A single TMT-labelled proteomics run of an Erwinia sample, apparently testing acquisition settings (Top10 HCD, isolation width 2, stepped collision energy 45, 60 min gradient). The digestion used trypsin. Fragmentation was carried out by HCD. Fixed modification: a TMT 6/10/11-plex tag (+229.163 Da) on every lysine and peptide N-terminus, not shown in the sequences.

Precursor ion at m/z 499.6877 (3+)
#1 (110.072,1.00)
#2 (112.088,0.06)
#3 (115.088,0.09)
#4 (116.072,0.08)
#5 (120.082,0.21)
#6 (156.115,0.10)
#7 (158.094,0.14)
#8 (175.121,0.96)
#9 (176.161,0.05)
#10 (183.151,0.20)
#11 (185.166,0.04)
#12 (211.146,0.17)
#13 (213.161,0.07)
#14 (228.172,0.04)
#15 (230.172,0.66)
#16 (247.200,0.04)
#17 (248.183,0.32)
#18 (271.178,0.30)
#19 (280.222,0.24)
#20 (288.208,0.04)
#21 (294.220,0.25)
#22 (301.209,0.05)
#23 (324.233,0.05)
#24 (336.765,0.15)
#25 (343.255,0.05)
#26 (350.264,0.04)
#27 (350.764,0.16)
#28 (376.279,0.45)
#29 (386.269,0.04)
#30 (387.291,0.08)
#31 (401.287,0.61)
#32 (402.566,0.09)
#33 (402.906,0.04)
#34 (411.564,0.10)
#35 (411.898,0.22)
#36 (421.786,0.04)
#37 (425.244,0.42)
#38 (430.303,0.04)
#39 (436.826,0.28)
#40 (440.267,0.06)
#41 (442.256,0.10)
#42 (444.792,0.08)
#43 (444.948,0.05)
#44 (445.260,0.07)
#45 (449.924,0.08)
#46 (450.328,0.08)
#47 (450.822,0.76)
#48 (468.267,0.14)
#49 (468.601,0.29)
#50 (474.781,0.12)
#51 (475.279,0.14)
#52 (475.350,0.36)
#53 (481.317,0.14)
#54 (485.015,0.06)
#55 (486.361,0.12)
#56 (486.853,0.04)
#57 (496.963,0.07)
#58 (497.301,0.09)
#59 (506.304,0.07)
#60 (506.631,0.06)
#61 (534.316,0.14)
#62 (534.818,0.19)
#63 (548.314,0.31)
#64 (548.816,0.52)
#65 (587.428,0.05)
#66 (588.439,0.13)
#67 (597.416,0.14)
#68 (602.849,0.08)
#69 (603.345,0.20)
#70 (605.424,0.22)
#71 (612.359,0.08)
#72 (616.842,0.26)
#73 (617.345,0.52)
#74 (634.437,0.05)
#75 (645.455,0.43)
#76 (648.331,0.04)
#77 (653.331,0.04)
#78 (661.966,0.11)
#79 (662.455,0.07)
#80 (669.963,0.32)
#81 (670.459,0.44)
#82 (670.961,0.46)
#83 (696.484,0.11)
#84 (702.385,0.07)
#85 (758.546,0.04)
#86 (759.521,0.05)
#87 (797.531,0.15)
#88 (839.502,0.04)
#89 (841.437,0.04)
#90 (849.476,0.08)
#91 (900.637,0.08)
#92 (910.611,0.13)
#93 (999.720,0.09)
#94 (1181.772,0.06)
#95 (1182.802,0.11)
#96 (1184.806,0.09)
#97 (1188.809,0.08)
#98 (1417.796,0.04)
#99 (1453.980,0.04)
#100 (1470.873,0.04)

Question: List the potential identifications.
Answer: KITVVPILR, 99%

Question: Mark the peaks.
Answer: 112.088 [imm. R-NH3] | 158.094 [y1-NH3] | 175.121 [y1] | 230.172 [whole tag] | 271.178 [y2-NH3] | 288.208 [y2] | 294.220 [b1(2+)] | 324.233 [internal-PIL] | 350.764 [b2(2+)] | 401.287 [y3] | 450.822 [b4(2+)] | 481.317 [y4-NH3] | 587.428 [b1] | 597.416 [y5] | 605.424 [b7(2+)] | 661.966 [b8(2+)] | 696.484 [y6] | 797.531 [y7] | 900.637 [b4] | 910.611 [y8] | 999.720 [b5]

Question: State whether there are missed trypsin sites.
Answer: Count: 1. Location: after K1.

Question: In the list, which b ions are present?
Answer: b1, b2, b4, b5, b7 and b8.

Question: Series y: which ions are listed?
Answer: y1, y2, y3, y5, y6, y7 and y8.

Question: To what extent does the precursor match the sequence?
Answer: The mass error is +12.9 ppm, as the calculated m/z is 499.6813.